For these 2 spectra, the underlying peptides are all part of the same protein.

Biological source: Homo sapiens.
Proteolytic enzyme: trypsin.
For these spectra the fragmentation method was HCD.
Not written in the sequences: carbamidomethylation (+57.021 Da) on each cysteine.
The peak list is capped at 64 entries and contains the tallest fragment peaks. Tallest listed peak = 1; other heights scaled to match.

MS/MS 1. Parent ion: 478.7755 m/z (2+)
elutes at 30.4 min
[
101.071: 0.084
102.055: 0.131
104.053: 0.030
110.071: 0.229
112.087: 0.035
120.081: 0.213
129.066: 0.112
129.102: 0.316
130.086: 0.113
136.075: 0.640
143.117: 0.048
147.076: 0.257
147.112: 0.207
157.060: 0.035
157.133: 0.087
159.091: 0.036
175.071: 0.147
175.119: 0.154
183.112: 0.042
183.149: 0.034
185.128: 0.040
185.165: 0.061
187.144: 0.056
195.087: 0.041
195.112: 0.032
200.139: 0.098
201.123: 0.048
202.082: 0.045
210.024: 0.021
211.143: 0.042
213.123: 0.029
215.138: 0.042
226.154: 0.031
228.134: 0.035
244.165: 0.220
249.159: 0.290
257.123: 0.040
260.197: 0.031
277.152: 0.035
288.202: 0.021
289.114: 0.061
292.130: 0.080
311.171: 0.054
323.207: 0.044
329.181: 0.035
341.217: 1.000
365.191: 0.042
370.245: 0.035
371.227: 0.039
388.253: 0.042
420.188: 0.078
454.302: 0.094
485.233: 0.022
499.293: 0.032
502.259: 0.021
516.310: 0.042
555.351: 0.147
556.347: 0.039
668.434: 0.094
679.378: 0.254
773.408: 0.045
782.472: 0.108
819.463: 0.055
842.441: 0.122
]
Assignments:
mz,ion
341.217,y3
129.102,y1-18
147.076,a2
244.165,y2
147.112,y1
175.071,b2
555.351,y5
130.086,y1-17
782.472,y7
668.434,y6
454.302,y4
289.114,b3
311.171,int. NLT-18
323.207,y3-18
329.181,int. NLT
157.060,b2-18
226.154,y2-18
485.233,b5-18
Call: SSNLTLPPK
Certainty: almost certain, 99%
Lower-ranked matches: n/a

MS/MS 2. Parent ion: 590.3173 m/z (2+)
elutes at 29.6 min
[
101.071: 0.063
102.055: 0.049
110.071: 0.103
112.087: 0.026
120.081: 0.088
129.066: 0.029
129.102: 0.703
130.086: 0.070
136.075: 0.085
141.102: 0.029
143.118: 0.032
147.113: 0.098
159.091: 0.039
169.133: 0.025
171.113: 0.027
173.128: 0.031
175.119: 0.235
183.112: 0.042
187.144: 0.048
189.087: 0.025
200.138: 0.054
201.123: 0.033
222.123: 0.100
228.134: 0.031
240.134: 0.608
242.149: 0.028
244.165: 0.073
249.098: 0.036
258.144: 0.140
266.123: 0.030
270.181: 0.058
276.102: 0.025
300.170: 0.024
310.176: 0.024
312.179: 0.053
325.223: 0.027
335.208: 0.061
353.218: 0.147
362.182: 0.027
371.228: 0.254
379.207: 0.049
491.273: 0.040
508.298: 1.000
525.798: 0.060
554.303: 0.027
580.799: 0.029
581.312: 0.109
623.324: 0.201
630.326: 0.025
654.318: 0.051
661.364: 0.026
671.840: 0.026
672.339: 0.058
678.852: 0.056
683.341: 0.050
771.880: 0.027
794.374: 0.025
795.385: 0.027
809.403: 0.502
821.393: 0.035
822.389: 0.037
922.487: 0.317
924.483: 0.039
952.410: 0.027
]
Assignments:
mz,ion
508.298,y4
240.134,b2-18
809.403,y6
922.487,y7
371.228,b3
175.119,y1
623.324,y5
353.218,b3-18
258.144,b2
581.312,parent-18(2+)
110.071,H immonium
525.798,y8(2+)
672.339,b5
312.179,y2
654.318,b5-18
102.055,a1
491.273,y4-17
159.091,W immonium
112.087,R-17 immonium
300.170,int. IW
Call: EKIWDPVHR
Certainty: almost certain, 99%
Lower-ranked matches: n/a

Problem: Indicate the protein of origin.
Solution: Tripeptidyl-peptidase 2 (TPP2, P29144).

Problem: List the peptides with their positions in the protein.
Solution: EKIWDPVHR (135-143), SSNLTLPPK (936-944).

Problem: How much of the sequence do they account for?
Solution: Coverage by residue: 18 of 1249 (1%).